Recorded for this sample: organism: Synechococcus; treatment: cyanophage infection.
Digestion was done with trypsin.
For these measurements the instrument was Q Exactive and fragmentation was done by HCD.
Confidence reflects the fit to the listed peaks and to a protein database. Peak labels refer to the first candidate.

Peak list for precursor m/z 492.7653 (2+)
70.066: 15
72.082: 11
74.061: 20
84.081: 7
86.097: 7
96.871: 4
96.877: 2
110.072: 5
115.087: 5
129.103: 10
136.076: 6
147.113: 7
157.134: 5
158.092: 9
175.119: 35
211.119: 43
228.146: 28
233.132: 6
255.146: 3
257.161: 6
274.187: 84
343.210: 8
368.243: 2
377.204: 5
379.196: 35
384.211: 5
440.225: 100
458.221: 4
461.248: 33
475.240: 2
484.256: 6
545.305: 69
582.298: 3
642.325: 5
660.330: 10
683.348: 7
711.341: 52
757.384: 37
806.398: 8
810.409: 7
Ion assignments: y1 (175.119), y2 (274.187), y5 (545.305), y6 (660.330), y7 (757.384), y7^2 (379.196), b2 (228.146), b4 (440.225), b6 (582.298), b7 (711.341), b8 (810.409), y1-17 (158.092), y2-17 (257.161), y6-18 (642.325), b2-17 (211.119), a7 (683.348), precursor-17^2 (484.256), imm P (70.066), imm V (72.082)
Proposed peptides:
1. ARPN[Deamidated]AAEVR, probability 99%
Chemical formula: C40H69N15O14 | Calculated mass: 983.5148 Da | Observed mass: 983.516 Da